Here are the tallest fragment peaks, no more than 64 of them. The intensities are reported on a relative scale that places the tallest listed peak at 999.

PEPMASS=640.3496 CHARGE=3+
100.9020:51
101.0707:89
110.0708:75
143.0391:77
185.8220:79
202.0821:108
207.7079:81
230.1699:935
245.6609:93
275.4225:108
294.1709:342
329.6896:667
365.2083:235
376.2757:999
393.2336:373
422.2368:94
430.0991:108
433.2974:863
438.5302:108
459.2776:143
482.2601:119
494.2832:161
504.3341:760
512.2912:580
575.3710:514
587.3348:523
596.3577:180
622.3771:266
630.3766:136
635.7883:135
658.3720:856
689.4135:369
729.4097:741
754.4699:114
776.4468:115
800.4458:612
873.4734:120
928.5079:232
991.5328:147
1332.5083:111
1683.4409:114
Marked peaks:
- y1+, 376.28
- cleaved tag, 230.17
- y2+, 433.30
- b5+, 658.37
- y3+, 504.33
- b6+, 729.41
- b7+, 800.45
- b4+, 587.33
- y4+, 575.37
- y5+, 689.41
- b8+, 928.51
- y8+, 991.53
- b3+, 459.28
- a5+, 630.38
- y6+, 776.45
- internal-NS, 202.08
- imm. Q, 101.07
Proposed sequence: [TMT6plex]-SAAQAAAQTNSNAAGK[TMT6plex]
How sure: 0.99
Other possibilities: -
Modifications: a TMT 6/10/11-plex tag on the N-terminus and a TMT 6/10/11-plex tag on K16; Calculated monoisotopic mass: 1918.0274 Da; Mass error: -0.2 ppm; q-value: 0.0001

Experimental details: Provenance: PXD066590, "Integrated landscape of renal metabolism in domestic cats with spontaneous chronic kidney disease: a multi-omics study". The biological source of the sample is Felis catus. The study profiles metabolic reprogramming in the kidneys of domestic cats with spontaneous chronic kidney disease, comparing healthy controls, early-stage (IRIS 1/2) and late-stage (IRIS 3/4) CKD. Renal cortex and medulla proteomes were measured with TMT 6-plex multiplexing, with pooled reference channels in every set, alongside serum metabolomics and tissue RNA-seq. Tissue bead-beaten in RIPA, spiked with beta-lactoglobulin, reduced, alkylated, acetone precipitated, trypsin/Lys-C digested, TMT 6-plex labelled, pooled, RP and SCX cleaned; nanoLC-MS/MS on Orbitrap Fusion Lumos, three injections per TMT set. Sample conditions: material: kidney medulla. The digestion used trypsin. For these measurements the instrument was Orbitrap Fusion Lumos.